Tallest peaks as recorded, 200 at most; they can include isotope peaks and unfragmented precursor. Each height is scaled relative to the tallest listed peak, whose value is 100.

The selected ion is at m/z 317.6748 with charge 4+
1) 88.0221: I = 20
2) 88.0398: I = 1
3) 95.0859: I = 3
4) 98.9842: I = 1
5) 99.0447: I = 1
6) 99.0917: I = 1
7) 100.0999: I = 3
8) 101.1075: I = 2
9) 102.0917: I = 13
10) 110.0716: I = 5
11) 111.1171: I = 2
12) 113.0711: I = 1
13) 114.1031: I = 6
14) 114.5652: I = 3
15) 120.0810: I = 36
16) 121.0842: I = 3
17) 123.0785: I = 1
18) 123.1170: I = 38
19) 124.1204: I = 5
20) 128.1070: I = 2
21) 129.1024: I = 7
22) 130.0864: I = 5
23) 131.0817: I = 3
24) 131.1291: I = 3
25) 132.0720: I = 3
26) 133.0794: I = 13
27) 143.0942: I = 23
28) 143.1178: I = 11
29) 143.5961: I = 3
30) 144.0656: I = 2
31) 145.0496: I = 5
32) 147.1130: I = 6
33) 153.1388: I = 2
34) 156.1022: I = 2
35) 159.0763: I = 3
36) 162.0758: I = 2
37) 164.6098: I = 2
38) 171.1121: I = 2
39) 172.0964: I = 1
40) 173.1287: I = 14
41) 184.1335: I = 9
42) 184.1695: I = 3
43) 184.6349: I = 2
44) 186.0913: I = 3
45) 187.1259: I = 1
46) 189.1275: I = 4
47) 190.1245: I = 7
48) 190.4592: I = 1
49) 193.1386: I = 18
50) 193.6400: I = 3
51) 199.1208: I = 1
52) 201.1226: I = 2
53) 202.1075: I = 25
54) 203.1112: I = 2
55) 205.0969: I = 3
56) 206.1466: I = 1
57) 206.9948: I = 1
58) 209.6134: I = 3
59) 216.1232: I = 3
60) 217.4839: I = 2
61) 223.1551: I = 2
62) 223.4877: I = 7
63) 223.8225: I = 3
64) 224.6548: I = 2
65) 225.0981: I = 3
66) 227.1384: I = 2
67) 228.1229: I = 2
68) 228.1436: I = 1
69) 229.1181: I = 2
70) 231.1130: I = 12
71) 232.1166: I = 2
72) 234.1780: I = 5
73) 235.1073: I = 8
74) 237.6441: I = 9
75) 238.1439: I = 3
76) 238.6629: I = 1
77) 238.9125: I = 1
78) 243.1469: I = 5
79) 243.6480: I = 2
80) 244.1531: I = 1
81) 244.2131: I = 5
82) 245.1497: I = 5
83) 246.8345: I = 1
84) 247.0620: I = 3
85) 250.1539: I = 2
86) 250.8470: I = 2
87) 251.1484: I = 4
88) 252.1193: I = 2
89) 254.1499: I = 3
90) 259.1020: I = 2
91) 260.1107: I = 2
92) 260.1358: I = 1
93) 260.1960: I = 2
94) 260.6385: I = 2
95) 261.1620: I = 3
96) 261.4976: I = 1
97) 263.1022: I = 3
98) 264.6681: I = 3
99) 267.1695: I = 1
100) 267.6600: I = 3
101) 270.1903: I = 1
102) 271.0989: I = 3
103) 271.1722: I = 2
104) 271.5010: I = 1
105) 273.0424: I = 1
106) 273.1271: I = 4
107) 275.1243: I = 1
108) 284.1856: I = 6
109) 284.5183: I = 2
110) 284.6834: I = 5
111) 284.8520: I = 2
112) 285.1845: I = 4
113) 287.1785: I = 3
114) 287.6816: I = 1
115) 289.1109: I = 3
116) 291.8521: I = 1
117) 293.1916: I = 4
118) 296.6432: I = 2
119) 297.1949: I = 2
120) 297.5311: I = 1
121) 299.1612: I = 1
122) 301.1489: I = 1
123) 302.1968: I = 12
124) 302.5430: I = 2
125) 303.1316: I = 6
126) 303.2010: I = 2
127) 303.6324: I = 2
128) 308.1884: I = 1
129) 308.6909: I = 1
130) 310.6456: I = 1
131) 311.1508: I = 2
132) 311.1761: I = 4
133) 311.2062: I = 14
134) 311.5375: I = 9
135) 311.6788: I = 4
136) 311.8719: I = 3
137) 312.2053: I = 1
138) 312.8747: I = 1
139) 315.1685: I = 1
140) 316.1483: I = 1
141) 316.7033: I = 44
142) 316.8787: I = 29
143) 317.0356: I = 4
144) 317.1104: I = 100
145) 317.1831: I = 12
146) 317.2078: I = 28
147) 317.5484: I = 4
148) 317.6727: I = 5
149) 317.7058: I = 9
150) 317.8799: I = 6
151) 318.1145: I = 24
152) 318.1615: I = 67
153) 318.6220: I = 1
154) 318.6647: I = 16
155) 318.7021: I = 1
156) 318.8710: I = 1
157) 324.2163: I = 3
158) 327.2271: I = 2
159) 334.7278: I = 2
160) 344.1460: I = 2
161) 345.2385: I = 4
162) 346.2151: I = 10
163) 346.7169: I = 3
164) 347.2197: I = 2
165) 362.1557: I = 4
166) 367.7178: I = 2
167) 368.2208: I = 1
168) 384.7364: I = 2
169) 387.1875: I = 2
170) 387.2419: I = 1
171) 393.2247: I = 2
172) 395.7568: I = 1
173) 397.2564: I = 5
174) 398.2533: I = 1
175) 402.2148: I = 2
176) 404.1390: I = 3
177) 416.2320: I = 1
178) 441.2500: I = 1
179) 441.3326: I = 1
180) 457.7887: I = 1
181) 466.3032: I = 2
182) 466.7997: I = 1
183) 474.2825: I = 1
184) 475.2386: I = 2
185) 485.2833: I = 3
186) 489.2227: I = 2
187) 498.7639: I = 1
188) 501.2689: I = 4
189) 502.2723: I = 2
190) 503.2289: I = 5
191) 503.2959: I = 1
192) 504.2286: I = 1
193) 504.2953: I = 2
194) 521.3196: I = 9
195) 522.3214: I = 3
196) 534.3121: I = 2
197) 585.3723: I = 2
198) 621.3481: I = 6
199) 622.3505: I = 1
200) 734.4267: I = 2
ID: ASIDFLSHHLK
Assignment confidence: strong
Modifications: none | Elemental formula: C58H90N16O16 | Calculated mass: 1266.6721 Da | Mass error: -1.6 ppm | Intensity explained: 11% | Bond coverage: 9 of 10 | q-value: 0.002 | Protein match: Insulin receptor substrate 2 (IRS2, Q9Y4H2) | Neutral mass: 1266.670 Da
Fragment ions: imm D = 88.0398 | imm K = 101.1075 | imm H = 110.0716 | imm F = 120.0810 | imm F 13C = 121.0842 | y1-H2O+ = 129.1024 | y1-NH3+ = 130.0864 | a2+ = 131.0817 | y1+ = 147.1130 | b2+ = 159.0763 | b3-H2O+ = 254.1499 | y2+ = 260.1960 | y4++ = 267.6600 | y5++ = 311.1761 | prec++++ = 317.6727 | y6++ = 367.7178 | y6++ 13C = 368.2208 | b4+ = 387.1875 | y3+ = 397.2564 | y7++ = 441.2500 | y8++ = 498.7639 | y4+ = 534.3121 | y5+ = 621.3481 | y5+ 13C = 622.3505 | y6+ = 734.4267

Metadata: Sample species: Homo sapiens. Recorded for this sample: material: kidney tumour tissue; clinical group: renal cell carcinoma; extract: HLA class I immunopeptides (W6/32 immunoprecipitation); fraction: 4. Digestion: none; peptides measured without protease treatment. Instrument = Q Exactive HF.